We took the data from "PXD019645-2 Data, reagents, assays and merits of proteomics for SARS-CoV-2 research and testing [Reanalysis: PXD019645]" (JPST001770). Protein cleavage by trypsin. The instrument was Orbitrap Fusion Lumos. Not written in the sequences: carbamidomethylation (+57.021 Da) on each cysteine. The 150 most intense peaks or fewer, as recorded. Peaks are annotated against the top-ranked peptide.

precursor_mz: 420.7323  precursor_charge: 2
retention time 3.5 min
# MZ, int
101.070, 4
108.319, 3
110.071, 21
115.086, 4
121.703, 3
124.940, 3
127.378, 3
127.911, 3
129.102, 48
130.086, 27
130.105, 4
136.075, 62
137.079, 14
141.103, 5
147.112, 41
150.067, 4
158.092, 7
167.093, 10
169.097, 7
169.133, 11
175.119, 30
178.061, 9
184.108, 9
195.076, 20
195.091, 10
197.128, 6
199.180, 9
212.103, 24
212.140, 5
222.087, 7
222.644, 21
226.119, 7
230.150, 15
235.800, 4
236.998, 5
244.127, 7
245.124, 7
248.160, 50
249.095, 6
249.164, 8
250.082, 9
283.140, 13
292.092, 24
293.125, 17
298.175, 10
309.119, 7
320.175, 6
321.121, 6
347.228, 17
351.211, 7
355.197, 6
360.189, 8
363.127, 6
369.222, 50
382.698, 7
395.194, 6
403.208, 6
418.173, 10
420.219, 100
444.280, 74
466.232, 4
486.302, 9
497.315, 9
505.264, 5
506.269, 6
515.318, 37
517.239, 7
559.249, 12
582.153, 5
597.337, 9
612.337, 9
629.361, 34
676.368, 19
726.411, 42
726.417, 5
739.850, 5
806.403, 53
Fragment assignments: 444.28 y4; 248.16 y2; 129.10 y1-H2O; 147.11 y1; 515.32 y5; 629.36 y6; 130.09 y1-NH3; 212.10 b2; 222.64 y4^2+; 195.08 b2-NH3; 347.23 y3; 230.15 y2-H2O; 283.14 internal-PNA; 298.18 internal-PVT; 612.34 y6-NH3; 184.11 a2; 249.16 y2 iso1; 309.12 b3-NH3; 355.20 y7-NH3^2+; 726.42 y7; 130.11 y1-H2O iso1
Likeliest peptide: NPNAPVTK [99%]
Monoisotopic mass: 839.4501 Da
Error: -0.1 ppm
Cleavages seen: 7 of 7
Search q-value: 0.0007
Stretches of unproven order: none